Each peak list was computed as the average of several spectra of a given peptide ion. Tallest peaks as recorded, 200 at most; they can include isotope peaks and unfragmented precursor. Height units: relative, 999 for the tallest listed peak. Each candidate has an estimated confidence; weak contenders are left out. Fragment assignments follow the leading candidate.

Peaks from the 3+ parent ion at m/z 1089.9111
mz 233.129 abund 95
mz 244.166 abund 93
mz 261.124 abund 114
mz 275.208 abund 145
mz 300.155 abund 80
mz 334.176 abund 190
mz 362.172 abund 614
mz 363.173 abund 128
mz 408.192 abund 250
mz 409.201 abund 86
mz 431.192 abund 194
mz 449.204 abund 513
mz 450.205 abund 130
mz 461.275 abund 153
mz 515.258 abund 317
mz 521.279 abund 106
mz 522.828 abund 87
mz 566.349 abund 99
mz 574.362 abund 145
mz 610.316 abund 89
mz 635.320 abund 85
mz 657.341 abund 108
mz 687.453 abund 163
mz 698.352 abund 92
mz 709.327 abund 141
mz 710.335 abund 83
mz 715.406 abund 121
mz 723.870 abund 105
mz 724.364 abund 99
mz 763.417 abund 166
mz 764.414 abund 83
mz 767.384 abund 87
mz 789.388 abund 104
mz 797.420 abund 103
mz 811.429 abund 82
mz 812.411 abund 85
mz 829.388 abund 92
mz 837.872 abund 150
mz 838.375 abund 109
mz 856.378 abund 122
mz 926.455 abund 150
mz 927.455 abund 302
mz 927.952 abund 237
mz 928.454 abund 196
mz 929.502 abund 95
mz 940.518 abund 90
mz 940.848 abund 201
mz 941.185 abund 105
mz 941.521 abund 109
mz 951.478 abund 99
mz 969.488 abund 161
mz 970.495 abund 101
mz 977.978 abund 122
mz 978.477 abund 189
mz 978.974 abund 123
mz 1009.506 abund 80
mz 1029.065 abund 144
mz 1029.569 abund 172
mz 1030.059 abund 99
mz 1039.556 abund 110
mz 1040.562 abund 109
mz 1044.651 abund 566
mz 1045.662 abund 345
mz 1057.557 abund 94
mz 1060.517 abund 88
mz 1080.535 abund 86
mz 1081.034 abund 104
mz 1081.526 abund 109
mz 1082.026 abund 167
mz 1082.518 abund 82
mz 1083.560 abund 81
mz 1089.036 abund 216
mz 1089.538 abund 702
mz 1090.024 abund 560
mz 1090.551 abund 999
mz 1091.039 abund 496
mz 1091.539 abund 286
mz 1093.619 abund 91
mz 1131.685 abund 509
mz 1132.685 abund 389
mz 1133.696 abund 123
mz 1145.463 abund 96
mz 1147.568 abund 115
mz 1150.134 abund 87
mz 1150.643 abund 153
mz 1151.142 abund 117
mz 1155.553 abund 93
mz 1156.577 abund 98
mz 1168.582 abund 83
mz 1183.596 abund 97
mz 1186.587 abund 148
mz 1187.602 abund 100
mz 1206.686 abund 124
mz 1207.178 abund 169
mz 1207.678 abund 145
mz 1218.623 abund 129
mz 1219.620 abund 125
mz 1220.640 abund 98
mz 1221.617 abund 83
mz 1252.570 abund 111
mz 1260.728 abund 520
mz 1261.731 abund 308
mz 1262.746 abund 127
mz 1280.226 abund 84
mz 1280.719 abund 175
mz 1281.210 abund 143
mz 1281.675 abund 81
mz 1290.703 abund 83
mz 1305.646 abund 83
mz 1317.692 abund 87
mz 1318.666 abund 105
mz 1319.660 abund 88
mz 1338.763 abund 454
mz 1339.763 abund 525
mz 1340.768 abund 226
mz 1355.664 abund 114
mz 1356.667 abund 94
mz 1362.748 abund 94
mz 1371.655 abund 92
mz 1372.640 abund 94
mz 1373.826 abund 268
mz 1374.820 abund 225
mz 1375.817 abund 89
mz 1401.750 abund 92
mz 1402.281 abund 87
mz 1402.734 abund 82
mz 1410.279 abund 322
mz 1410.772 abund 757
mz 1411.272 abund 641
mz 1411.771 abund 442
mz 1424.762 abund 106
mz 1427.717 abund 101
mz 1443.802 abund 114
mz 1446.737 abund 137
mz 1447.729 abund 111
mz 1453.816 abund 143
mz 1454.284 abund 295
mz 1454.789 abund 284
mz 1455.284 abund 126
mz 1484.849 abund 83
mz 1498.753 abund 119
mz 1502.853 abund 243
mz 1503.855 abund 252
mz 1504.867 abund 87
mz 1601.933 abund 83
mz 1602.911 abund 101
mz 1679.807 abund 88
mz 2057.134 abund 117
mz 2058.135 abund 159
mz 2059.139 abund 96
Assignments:
  1410.772 y25++ iso1
  1411.272 y25++ iso2
  362.172 b3+
  1044.651 y9+
  1260.728 y11+
  449.204 b4+
  1131.685 y10+
  1411.771 y25++ iso3
  1132.685 y10+ iso1
  1045.662 y9+ iso1
  1410.279 y25++
  1261.731 y11+ iso1
  1373.826 y12+
  1503.855 y13+ iso1
  408.192 int. PYF
  1502.853 y13+
  1374.820 y12+ iso1
  431.192 b4-H2O+
  334.176 a3+
  1280.719 y23++ iso1
  1029.569 y19++ iso1
  1207.178 y22++ iso1
  763.417 int. PYFINK
  687.453 y6+
  969.488 b8+
  2058.135 y19+ iso1
  461.275 y4+
  1150.643 y21++ iso1
  1207.678 y22++ iso2
  275.208 y2+
  574.362 y5+
  1029.065 y19++
  1453.816 y26++
  1281.210 y23++ iso2
  709.327 b6+
  450.205 b4+ iso1
  363.173 b3+ iso1
  1262.746 y11+ iso2
  1206.686 y22++
  1133.696 y10+ iso2
  856.378 b7+
  2057.134 y19+
  1151.142 y21++ iso2
  521.279 int. PYFI
  789.388 b14-H2O++
  970.495 b8+ iso1
  1602.911 y14+ iso1
  951.478 b8-H2O+
  1030.059 y19++ iso2
  566.349 y10++
  2059.139 y19+ iso2
  1401.750 y25-NH3++
  1375.817 y12+ iso2
  1060.517 b19-NH3++
  1504.867 y13+ iso2
  1150.134 y21++
  522.828 y9++
  409.201 int. PYF iso1
  635.320 int. PYFIN
  1280.226 y23++
  764.414 int. PYFINK iso1
  1484.849 y13-H2O+
  1601.933 y14+
  710.335 b6+ iso1
  300.155 int. AVE
Proposed sequence: [Formyl]-GYLSPYFINKPETGAVELESPFILLADKK - 0.85; GYLS[Formyl]PYFINKPETGAVELESPFILLADKK - 0.15
The site of the modification is ambiguous.
Modifications: formylation on the N-terminus
Chemical formula: C154H235N33O45
Theoretical neutral mass: 3266.7115 Da
Protein: Chaperonin GroEL (groEL, P0A6F5)
Taxon: Escherichia coli

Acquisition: Derived from Escherichia coli. Fragmentation type: HCD.